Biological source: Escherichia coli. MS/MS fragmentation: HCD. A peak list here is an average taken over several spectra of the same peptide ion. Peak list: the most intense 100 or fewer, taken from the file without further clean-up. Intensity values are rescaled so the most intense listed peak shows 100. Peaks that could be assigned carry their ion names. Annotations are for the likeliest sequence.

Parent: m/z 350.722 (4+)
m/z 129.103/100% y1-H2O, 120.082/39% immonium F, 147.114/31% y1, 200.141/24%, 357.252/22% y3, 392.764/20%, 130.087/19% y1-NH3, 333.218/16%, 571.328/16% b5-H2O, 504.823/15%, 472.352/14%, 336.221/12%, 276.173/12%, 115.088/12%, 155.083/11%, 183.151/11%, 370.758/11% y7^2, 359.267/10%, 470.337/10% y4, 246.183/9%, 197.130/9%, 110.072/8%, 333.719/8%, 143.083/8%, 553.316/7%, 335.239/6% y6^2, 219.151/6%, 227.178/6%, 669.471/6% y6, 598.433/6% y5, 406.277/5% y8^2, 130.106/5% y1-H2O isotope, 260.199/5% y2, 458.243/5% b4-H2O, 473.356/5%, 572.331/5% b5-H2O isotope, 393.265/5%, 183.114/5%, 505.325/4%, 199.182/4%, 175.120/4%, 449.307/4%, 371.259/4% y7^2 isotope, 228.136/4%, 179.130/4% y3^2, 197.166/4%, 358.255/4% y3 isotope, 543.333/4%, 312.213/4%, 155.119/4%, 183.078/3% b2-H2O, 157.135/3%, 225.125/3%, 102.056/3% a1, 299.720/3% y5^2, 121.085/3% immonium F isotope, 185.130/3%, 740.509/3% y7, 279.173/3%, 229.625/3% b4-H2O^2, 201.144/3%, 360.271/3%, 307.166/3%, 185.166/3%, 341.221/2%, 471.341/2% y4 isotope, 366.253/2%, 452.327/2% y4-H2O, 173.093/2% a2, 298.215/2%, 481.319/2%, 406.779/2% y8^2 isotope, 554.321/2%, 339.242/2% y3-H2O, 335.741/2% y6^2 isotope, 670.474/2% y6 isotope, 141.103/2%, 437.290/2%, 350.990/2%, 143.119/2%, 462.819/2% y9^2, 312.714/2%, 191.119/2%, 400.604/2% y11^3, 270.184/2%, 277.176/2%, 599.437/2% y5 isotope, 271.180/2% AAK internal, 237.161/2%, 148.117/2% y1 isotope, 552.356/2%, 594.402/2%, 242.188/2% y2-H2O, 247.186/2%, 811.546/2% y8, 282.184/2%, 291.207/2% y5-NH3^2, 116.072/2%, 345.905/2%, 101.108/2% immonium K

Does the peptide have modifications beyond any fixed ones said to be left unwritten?
No modifications to list.

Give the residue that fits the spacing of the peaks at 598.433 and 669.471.
The gap amounts to 71.038; the matching residue is alanine (A) at residue mass 71.037.

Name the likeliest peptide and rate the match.
EAFKLAAAKLPIK (firm)